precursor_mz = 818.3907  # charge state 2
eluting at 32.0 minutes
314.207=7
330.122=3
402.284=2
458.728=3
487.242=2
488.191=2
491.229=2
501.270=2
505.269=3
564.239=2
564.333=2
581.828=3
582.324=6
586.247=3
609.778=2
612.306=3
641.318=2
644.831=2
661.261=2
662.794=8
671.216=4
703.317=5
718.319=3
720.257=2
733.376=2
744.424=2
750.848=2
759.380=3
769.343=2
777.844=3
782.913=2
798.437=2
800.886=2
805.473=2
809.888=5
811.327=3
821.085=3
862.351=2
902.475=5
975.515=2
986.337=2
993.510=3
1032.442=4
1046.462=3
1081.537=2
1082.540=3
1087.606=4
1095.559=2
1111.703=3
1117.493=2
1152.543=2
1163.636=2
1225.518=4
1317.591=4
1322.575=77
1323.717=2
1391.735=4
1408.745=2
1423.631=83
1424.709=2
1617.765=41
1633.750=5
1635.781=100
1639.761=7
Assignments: 1635.78 p, 1423.63 y13, 1322.58 y12, 314.21 b3, 703.32 y13-H2O 2+, 809.89 p-NH3 2+, 1225.52 y11, 1032.44 b9, 505.27 y5, 641.32 b6, 733.38 y7, 487.24 y5-H2O
Call: VLTPDN[+0.9840]FDEVVDGSK
Conf.: 95%
Mods: deamidation on N6; Backbone bonds with an ion: 7 of 14; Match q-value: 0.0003; Neutral mass: 1634.767 Da; Stretches of unproven order: V1-L2, D5-N6, F7-D8, V11-K15

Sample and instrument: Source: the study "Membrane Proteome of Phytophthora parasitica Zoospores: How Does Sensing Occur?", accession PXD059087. The biological source of the sample is Phytophthora nicotianae. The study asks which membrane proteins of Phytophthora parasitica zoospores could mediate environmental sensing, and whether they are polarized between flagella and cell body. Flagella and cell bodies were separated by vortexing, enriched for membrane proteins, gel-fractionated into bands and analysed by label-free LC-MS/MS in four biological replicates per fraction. Recorded for this sample: material: zoospore flagella membrane fraction; time: zoospore stage; medium: V8 liquid medium, then 2% water agar for 7 days, zoospores released in water; extract: membrane-enriched (Mem-PER), SDS-PAGE gel band in-gel tryptic digest. Digestion of the proteins employed trypsin. MS used: timsTOF Pro.